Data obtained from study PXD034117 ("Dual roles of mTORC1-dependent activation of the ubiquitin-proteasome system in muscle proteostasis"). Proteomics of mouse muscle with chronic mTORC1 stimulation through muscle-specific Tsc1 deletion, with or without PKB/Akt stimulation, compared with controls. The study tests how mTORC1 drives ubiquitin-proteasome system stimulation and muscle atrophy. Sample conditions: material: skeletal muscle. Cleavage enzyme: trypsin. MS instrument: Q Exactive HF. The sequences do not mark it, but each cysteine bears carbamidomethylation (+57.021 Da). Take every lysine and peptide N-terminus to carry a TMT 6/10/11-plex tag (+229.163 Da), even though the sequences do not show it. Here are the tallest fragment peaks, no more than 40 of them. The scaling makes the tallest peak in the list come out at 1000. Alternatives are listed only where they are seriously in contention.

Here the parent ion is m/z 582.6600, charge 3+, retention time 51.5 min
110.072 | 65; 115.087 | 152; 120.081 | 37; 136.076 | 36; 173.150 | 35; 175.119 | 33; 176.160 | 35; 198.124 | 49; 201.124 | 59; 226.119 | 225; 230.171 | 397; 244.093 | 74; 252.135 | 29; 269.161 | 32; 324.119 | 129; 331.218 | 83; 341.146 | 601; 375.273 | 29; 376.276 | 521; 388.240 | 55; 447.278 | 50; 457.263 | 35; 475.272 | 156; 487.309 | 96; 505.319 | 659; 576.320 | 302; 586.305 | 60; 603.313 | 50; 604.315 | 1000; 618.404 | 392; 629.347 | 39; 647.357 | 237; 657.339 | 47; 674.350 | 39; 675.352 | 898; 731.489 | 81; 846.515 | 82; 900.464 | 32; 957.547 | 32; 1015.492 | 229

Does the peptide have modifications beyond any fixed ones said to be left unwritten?
None to report.

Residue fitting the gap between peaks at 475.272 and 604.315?
For a gap of 129.043, the match is glutamate (E), with residue mass 129.043.

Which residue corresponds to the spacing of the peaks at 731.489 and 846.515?
The peaks are 115.026 apart, matching aspartate (D) with residue mass 115.027.

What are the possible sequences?
TGSEAPQDLLEK
Est. probability: 90%
Close rivals: none found

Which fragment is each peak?
376.276	y1
505.319	y2
618.404	y3
731.489	y4
846.515	y5
331.218	b1
388.240	b2
475.272	b3
604.315	b4
675.352	b5
900.464	b7
1015.492	b8
487.309	y2-H2O
957.547	y6-NH3
457.263	b3-H2O
586.305	b4-H2O
657.339	b5-H2O
447.278	a3
576.320	a4
647.357	a5
198.124	int PQ-CO
226.119	int PQ
244.093	int QD
341.146	int PQD
230.171	intact tag